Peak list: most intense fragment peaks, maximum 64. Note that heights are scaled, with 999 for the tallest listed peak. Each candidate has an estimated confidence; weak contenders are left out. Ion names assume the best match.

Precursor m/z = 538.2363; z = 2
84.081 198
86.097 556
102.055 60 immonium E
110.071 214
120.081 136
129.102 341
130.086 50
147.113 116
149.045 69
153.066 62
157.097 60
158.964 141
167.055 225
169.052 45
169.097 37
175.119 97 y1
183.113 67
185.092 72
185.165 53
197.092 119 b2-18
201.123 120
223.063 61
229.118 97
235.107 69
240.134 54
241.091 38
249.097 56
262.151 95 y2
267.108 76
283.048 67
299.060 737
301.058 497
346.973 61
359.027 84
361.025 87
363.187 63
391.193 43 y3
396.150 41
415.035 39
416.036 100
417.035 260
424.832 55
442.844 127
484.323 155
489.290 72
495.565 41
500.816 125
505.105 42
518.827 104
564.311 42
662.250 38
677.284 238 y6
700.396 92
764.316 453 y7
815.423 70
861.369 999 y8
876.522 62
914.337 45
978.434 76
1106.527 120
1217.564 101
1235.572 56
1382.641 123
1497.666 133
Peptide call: [Acetyl]-TAPSGNDESR [99%]
Chemical formula: C41H66N14O20; Mass error: +0.2 ppm; Intensity explained: 24%; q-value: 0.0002; Source protein: Transmembrane protein (NVIE_008800, A0A060HHR6); Position in protein: 2-11; Organism: Nitrososphaera viennensis; Precursor neutral mass: 1074.458 Da

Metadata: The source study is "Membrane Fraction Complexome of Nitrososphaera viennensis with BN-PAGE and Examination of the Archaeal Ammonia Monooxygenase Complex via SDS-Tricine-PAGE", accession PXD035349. This one is from Nitrososphaera viennensis EN76. Conditions of this sample: strain: EN76; material: membrane fraction; medium: freshwater medium with ammonium chloride and pyruvate; setting: continuous bioreactor culture; extract: n-dodecyl-beta-D-maltoside solubilised membrane proteins, gel bands. Protein digestion was performed with trypsin. The instrument used was Q Exactive HF. Fragments with a clear isotope pattern were recalculated as singly charged ions.